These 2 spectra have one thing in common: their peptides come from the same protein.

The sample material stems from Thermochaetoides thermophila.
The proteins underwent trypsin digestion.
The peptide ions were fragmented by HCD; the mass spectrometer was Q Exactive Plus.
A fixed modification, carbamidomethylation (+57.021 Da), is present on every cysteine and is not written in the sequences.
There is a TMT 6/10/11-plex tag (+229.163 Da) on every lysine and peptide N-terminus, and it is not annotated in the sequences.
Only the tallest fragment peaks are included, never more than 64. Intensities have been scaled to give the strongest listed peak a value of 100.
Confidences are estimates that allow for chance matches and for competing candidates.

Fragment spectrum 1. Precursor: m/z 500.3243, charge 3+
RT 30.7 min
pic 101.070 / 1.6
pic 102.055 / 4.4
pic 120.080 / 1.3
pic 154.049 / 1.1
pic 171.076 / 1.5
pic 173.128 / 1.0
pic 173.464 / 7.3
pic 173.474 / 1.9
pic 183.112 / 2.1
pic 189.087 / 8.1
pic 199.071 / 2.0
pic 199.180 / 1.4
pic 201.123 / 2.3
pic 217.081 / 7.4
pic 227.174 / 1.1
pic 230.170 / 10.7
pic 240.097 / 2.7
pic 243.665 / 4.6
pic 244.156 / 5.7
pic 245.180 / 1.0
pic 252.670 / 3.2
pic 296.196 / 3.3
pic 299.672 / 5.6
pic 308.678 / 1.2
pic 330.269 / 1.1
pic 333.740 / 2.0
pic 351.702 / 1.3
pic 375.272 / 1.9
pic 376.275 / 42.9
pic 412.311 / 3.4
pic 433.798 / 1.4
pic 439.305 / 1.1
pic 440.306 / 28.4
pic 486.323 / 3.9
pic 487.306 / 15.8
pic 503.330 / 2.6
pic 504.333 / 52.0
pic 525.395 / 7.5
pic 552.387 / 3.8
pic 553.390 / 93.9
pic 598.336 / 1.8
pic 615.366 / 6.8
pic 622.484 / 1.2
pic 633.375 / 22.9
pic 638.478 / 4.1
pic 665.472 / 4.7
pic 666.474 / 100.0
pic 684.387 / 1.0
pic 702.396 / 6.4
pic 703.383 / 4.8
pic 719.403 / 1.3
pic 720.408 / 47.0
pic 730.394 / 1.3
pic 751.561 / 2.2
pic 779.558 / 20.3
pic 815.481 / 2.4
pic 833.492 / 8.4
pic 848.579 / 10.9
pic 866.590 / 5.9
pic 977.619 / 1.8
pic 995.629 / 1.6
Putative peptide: PLILLSEQK (confident, 99%)
What each peak is:
pic 101.070 / 1.6 imm(Q)
pic 102.055 / 4.4 imm(E)
pic 120.080 / 1.3 unknown
pic 154.049 / 1.1 unknown
pic 171.076 / 1.5 unknown
pic 173.128 / 1.0 internal LS-CO
pic 173.464 / 7.3 unknown
pic 173.474 / 1.9 unknown
pic 183.112 / 2.1 internal LS-H2O
pic 189.087 / 8.1 internal SE-CO
pic 199.071 / 2.0 internal SE-H2O
pic 199.180 / 1.4 internal LI-CO
pic 201.123 / 2.3 internal LS
pic 217.081 / 7.4 internal SE
pic 227.174 / 1.1 internal LI
pic 230.170 / 10.7 intact tag
pic 240.097 / 2.7 unknown
pic 243.665 / 4.6 unknown
pic 244.156 / 5.7 y2-NH3++
pic 245.180 / 1.0 unknown
pic 252.670 / 3.2 y2++
pic 296.196 / 3.3 unknown
pic 299.672 / 5.6 unknown
pic 308.678 / 1.2 y3-NH3++
pic 330.269 / 1.1 unknown
pic 333.740 / 2.0 unknown
pic 351.702 / 1.3 y4-H2O++
pic 375.272 / 1.9 unknown
pic 376.275 / 42.9 y1
pic 412.311 / 3.4 a2
pic 433.798 / 1.4 unknown
pic 439.305 / 1.1 unknown
pic 440.306 / 28.4 b2
pic 486.323 / 3.9 y2-H2O
pic 487.306 / 15.8 y2-NH3
pic 503.330 / 2.6 unknown
pic 504.333 / 52.0 y2
pic 525.395 / 7.5 a3
pic 552.387 / 3.8 unknown
pic 553.390 / 93.9 b3
pic 598.336 / 1.8 unknown
pic 615.366 / 6.8 y3-H2O
pic 622.484 / 1.2 unknown
pic 633.375 / 22.9 y3
pic 638.478 / 4.1 a4
pic 665.472 / 4.7 unknown
pic 666.474 / 100.0 b4
pic 684.387 / 1.0 unknown
pic 702.396 / 6.4 y4-H2O
pic 703.383 / 4.8 y4-NH3
pic 719.403 / 1.3 unknown
pic 720.408 / 47.0 y4
pic 730.394 / 1.3 unknown
pic 751.561 / 2.2 a5
pic 779.558 / 20.3 b5
pic 815.481 / 2.4 y5-H2O
pic 833.492 / 8.4 y5
pic 848.579 / 10.9 b6-H2O
pic 866.590 / 5.9 b6
pic 977.619 / 1.8 b7-H2O
pic 995.629 / 1.6 b7

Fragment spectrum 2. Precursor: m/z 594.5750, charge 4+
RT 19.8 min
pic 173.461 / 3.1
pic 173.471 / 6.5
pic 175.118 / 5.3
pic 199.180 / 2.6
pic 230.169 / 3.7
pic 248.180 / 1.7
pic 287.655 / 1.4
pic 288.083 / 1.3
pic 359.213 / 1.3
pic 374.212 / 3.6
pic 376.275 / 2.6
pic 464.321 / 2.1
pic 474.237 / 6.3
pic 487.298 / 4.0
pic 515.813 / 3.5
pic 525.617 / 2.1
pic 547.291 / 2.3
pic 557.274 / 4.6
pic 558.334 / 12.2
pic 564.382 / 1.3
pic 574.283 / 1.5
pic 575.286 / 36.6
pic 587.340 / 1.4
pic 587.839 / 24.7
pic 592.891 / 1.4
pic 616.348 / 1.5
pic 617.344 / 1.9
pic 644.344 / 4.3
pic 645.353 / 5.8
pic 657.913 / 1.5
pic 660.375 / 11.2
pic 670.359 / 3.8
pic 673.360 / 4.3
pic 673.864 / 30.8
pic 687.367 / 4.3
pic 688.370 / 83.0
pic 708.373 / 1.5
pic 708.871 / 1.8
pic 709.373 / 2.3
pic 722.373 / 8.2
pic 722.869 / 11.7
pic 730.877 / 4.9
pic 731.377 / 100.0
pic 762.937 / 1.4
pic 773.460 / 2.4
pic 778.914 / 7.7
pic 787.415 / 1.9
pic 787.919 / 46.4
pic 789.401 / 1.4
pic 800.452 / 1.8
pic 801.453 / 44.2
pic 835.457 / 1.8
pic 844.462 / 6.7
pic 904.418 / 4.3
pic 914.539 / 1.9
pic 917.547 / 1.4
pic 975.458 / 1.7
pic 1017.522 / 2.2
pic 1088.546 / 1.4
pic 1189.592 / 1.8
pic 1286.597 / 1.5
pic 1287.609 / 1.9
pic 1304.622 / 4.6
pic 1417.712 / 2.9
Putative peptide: EDTIILN[Deamidated]GDGSKDAIAQR (confident, 99%)
What each peak is:
pic 173.461 / 3.1 unknown
pic 173.471 / 6.5 unknown
pic 175.118 / 5.3 y1
pic 199.180 / 2.6 unknown
pic 230.169 / 3.7 intact tag
pic 248.180 / 1.7 unknown
pic 287.655 / 1.4 unknown
pic 288.083 / 1.3 internal N[Deamidated]GD
pic 359.213 / 1.3 b1
pic 374.212 / 3.6 y3
pic 376.275 / 2.6 unknown
pic 464.321 / 2.1 unknown
pic 474.237 / 6.3 b2
pic 487.298 / 4.0 y4
pic 515.813 / 3.5 y7++
pic 525.617 / 2.1 y13+++
pic 547.291 / 2.3 a3
pic 557.274 / 4.6 b3-H2O
pic 558.334 / 12.2 y5
pic 564.382 / 1.3 unknown
pic 574.283 / 1.5 unknown
pic 575.286 / 36.6 b3
pic 587.340 / 1.4 unknown
pic 587.839 / 24.7 y9++
pic 592.891 / 1.4 unknown
pic 616.348 / 1.5 unknown
pic 617.344 / 1.9 internal DGSK
pic 644.344 / 4.3 unknown
pic 645.353 / 5.8 y10++
pic 657.913 / 1.5 unknown
pic 660.375 / 11.2 a4
pic 670.359 / 3.8 b4-H2O
pic 673.360 / 4.3 y6
pic 673.864 / 30.8 y11++
pic 687.367 / 4.3 unknown
pic 688.370 / 83.0 b4
pic 708.373 / 1.5 unknown
pic 708.871 / 1.8 unknown
pic 709.373 / 2.3 unknown
pic 722.373 / 8.2 y12-H2O++
pic 722.869 / 11.7 y12-NH3++
pic 730.877 / 4.9 unknown
pic 731.377 / 100.0 y12++
pic 762.937 / 1.4 unknown
pic 773.460 / 2.4 a5
pic 778.914 / 7.7 y13-H2O++
pic 787.415 / 1.9 unknown
pic 787.919 / 46.4 y13++
pic 789.401 / 1.4 unknown
pic 800.452 / 1.8 unknown
pic 801.453 / 44.2 b5
pic 835.457 / 1.8 y14-H2O++
pic 844.462 / 6.7 y14++
pic 904.418 / 4.3 unknown
pic 914.539 / 1.9 b6
pic 917.547 / 1.4 unknown
pic 975.458 / 1.7 unknown
pic 1017.522 / 2.2 unknown
pic 1088.546 / 1.4 unknown
pic 1189.592 / 1.8 unknown
pic 1286.597 / 1.5 unknown
pic 1287.609 / 1.9 unknown
pic 1304.622 / 4.6 unknown
pic 1417.712 / 2.9 unknown

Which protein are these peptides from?
Mitochondrial heat shock protein 60-like protein (CTHT_0006080, G0RYB3, Chaetomium thermophilum).

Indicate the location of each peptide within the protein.
PLILLSEQK (244-252), EDTIILNGDGSKDAIAQR (354-371).

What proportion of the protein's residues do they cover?
5%, that is 27 of 575 residues.